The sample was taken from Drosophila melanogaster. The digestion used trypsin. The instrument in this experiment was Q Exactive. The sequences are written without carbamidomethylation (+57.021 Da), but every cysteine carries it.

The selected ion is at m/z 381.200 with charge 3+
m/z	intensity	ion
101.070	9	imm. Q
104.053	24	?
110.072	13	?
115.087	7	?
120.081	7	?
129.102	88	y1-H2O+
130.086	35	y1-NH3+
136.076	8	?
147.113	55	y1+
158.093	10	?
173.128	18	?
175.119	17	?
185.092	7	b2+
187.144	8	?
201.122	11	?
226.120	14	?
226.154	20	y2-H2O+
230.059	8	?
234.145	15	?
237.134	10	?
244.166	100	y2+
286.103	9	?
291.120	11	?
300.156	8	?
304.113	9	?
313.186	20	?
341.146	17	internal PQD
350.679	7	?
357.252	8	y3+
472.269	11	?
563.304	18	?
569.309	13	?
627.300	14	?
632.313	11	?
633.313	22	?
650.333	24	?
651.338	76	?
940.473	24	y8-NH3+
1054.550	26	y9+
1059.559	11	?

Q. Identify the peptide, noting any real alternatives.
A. SPQDNKDIPK 99%